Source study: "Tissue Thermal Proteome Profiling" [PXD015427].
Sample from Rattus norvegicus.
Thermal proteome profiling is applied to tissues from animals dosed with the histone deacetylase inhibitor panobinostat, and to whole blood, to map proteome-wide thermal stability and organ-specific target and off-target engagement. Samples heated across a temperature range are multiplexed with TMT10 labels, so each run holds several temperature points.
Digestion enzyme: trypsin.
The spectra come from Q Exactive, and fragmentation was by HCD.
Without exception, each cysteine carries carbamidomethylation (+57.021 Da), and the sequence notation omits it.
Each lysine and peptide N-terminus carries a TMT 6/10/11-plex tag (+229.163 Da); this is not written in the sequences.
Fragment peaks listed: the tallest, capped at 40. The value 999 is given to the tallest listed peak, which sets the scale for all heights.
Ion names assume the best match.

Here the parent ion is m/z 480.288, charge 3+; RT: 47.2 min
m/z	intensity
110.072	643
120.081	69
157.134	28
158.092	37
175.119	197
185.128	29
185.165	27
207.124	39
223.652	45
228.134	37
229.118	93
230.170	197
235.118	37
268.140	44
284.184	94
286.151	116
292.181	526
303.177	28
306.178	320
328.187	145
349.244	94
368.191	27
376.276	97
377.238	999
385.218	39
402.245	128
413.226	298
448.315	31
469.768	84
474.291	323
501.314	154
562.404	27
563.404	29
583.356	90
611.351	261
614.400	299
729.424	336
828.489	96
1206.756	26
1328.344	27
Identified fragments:
377.24 → b1
110.07 → imm H
729.42 → y6
474.29 → b2
306.18 → b3^2
614.40 → y5
413.23 → b5^2
611.35 → b3
175.12 → y1
230.17 → intact tag
501.31 → y4
328.19 → internal-VDL
402.25 → y3
286.15 → y2-17
828.49 → y7
349.24 → a1
229.12 → internal-DL
583.36 → a3
469.77 → b6^2
120.08 → imm F
385.22 → y3-17
207.12 → internal-PH-28
158.09 → y1-17
228.13 → internal-VQ
235.12 → internal-PH
303.18 → y2
Suggested sequence: FPHVDLVVQR
Reliability: 90%
Formula: C64[13C]4H108N17[15N]O16
Calculated monoisotopic mass: 1437.8295 Da
Bond coverage: 9 of 9
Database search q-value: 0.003
Source protein: Protein Niban 1 (Niban1, Q9ESN0)
Position in protein: 428-437
Residues whose order the peaks leave open: none